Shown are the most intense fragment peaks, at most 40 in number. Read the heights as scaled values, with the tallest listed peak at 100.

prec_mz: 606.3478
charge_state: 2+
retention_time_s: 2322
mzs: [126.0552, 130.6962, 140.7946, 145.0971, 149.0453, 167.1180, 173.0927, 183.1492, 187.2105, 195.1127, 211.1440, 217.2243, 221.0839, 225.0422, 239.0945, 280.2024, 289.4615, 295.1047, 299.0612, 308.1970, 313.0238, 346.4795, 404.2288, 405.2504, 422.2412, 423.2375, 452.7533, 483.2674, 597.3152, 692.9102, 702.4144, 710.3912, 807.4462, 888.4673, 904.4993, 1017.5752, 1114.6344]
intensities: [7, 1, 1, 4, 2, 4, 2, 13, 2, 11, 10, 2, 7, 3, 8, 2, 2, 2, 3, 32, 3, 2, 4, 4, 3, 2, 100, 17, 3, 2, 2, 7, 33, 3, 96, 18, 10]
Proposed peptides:
  PPLPPINPGGPR 99%
Monoisotopic mass: 1210.6822 Da; Precursor error: -1.0 ppm; Explained intensity: 86%; Order not shown by the fragments: P8-R12
Peak labels: y5 483.27, y6 597.32, y7 710.39, y8 807.45, y8++ 404.23, y9 904.50, y9++ 452.75, y10 1017.58, y11 1114.63, b2 195.11, b3 308.20, b4 405.25, a2 167.12, a3 280.20, int PL-CO 183.15, int PL 211.14, int PPIN 422.24

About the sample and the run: Material from Homo sapiens was analysed. Fragmented using HCD.